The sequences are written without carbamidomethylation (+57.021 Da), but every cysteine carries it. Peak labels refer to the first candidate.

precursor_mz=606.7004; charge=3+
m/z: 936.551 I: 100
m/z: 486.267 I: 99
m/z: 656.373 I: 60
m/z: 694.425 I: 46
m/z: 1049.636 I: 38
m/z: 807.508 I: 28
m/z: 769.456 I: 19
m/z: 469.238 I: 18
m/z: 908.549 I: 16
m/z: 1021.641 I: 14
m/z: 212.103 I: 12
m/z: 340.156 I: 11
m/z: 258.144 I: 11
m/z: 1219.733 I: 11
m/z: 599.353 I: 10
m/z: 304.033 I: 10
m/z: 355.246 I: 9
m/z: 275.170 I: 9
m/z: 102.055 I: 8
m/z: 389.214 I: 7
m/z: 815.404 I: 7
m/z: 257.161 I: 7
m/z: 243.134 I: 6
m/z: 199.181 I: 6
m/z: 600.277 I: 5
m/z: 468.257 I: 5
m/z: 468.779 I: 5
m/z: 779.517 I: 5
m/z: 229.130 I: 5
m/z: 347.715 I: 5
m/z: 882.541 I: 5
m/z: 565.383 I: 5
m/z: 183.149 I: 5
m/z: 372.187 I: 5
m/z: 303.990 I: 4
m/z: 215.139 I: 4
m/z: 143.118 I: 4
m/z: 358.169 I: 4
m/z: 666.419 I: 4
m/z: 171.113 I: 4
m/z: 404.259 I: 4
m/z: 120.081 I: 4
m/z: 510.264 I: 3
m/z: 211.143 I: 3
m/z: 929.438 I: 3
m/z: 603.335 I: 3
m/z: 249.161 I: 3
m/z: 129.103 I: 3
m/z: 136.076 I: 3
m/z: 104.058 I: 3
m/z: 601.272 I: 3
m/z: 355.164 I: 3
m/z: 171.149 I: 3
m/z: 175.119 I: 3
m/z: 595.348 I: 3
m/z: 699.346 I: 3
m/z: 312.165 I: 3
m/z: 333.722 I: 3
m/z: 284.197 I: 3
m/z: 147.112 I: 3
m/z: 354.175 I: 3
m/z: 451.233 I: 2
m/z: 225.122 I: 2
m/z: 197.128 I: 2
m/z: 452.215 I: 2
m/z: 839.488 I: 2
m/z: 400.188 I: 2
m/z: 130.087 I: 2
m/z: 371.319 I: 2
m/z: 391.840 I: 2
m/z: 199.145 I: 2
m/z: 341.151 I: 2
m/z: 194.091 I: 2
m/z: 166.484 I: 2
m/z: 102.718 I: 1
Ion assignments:
y1 +K: 147.112
y2 +Q: 275.170
y3 +N: 389.214
y4 +P: 486.267
y5 +L: 599.353
y6 +G: 656.373
y7 +L: 769.456
y8 +L: 882.541
b2 +VV: 199.145
b3 +R: 355.246
b5 +PL: 565.383
b6 +E: 694.425
b6++: 347.715
b7 +L: 807.508
b7++: 404.259
b8 +E: 936.551
b8++: 468.779
b9 +L: 1049.636
b11 +LG: 1219.733
y1-H2O: 129.103
y1-NH3: 130.087
y2-H2O: 257.161
y2-NH3: 258.144
y3-NH3: 372.187
y4-H2O: 468.257
y4-NH3: 469.238
a2: 171.149
a7: 779.517
a9: 1021.641
int LG-CO: 143.118
int LG: 171.113
int PL-CO: 183.149
int PL: 211.143
int PN: 212.103
int LE-CO: 215.139
int LE-H2O: 225.122
int LE: 243.134
int LLG: 284.197
Imm-E: 102.055
Potential peptides:
1. VVRPLELELLGLPNQK (prob. 99%)
Mods: none; Elemental formula: C83H144N22O23; Monoisotopic mass: 1817.0775 Da; Precursor error: +1.0 ppm; Intensity explained: 81%; Cleavages seen: 13 of 15; Neutral mass: 1817.079 Da

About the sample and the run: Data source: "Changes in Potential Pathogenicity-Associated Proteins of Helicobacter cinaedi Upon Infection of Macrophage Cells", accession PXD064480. Material from Helicobacter cinaedi CCUG 18818 = ATCC BAA-847 was analysed. Sample conditions: strain: ATCC BAA-847. The digest was prepared with trypsin. Instrument of acquisition: Q Exactive HF.